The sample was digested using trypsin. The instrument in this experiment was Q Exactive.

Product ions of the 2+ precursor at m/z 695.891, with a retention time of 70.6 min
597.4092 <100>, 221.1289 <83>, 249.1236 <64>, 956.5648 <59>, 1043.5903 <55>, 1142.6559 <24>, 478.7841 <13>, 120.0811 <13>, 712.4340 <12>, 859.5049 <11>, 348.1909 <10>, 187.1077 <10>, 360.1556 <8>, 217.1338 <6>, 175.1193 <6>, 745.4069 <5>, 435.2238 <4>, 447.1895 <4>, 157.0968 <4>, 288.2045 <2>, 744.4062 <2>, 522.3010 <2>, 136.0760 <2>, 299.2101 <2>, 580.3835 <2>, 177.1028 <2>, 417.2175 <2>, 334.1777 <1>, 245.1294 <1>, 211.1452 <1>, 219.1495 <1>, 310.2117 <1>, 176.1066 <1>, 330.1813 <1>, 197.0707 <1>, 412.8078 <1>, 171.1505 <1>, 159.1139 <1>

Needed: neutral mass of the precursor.
1389.767 Da. Working: subtract the proton mass 1.00728 from the m/z, then multiply by 2.

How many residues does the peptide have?
The peptide has 12 residues.

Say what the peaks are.
120.0811 -> imm(F); 159.1139 -> VS-CO internal; 175.1193 -> y1; 187.1077 -> VS internal; 211.1452 -> PL internal; 217.1338 -> PF-CO internal; 221.1289 -> a2; 245.1294 -> PF internal; 249.1236 -> b2; 288.2045 -> y2; 310.2117 -> PLV internal; 330.1813 -> b3-H2O; 334.1777 -> FVS internal; 348.1909 -> b3; 360.1556 -> PFD internal; 417.2175 -> b4-H2O; 435.2238 -> b4; 447.1895 -> SPFD internal; 478.7841 -> y8 2+; 522.3010 -> y9 2+; 580.3835 -> y5-NH3; 597.4092 -> y5; 712.4340 -> y6; 859.5049 -> y7; 956.5648 -> y8; 1043.5903 -> y9; 1142.6559 -> y10

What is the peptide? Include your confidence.
- TFVSPFDPLVIR [0.99]

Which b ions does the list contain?
b2, b3 and b4.

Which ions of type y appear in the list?
y1, y2, y5, y6, y7, y8, y9 and y10.